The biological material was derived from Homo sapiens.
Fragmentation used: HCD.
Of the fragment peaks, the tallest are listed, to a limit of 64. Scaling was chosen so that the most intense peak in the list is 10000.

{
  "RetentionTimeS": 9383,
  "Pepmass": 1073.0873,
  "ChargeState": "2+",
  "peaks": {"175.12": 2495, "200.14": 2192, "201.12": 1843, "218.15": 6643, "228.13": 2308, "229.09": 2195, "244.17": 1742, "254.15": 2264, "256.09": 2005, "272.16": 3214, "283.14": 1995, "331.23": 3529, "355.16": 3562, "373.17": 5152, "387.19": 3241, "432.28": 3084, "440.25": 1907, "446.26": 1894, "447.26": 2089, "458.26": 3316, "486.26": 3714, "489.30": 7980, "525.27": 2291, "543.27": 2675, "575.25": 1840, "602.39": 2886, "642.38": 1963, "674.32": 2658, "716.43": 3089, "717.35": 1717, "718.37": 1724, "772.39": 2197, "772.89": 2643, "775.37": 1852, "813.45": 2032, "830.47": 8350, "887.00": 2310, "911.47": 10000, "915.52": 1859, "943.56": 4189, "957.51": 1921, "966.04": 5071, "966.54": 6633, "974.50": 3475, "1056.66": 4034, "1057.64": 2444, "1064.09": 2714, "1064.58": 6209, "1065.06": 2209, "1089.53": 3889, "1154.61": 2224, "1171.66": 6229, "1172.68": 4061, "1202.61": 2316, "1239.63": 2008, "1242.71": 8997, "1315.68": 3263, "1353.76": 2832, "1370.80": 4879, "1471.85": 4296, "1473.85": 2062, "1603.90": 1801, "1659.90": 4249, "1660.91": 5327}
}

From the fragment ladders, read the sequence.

The uncharged mass of the precursor at m/z 1073.0873 (2+) is 2144.160 Da.

y series, C-terminal residue first, counted from water plus a proton (19.018):
y2 218.15: +199.13 = tentatively A + K, order unknown
y3 331.23: +113.08 = L/I
y4 432.28: +101.05 = T
y5 489.30: +57.02 = G
y6 602.39: +113.09 = L/I
y7 716.43: +114.04 = N
y8 830.47: +114.04 = N
y9 943.56: +113.09 = L/I
y11 1171.66: +228.10 = tentatively D + L/I, or E + V, or M + P, or N + N, order unknown
y12 1242.71: +71.05 = A
y13 1370.80: +128.09 = K
y14 1471.85: +101.05 = T
y16 1659.90: +188.05 = tentatively G + M, order unknown
Step from the last y ion to MH+: 485.27 = a gap (residues unknown)

b ions: N-terminus first, starting mass one proton (1.007):
b? 373.17: +372.16 = maybe W + W
b? 486.26: +113.09 = L/I
b? 543.27: +57.01 = G
b? 674.32: +131.05 = M
b? 775.37: +101.05 = T
b? 974.50: +199.13 = tentatively A + K, order unknown
b? 1089.53: +115.03 = D
b? 1202.61: +113.08 = L/I
b? 1315.68: +113.07 = L/I

Reading, N- to C-terminus: {372.16}LGMTKADLLNNLGTL{199.13} (unresolved stretches are given as masses). I and L are not distinguished.

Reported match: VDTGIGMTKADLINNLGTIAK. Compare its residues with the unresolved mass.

- VDTG: calculated 372.164, observed 372.16
- AK: calculated 199.132, observed 199.13
Its calculated mass is 2144.151 Da, and the precursor gives 2144.160.

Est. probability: 0.99
Peak annotations: y2-H2O (200.14), y2-NH3 (201.12), y2 (218.15), internal IN (228.13), internal NN (229.09), internal TGI-H2O (254.15), internal TGI (272.16), y3 (331.23), b4-H2O (355.16), b4 (373.17), internal DTGI (387.19), y4 (432.28), a5 (458.26), b5 (486.26), y5 (489.30), b6-H2O (525.27), b6 (543.27), y6 (602.39), b7 (674.32), y7 (716.43), b15 2+ (772.39), b15 2+ 13C (772.89), b8 (775.37), y8-NH3 (813.45), y8 (830.47), y17 2+ (887.00), y18 2+ (915.52), y9 (943.56), y19-NH3 2+ (957.51), y19 2+ (966.04), b10 (974.50), precursor-H2O 2+ (1064.09), precursor-NH3 2+ (1064.58), b11 (1089.53), y11 (1171.66), b12 (1202.61), y12 (1242.71), b13 (1315.68), y13 (1370.80), y14 (1471.85), y16 (1659.90), y16 13C (1660.91)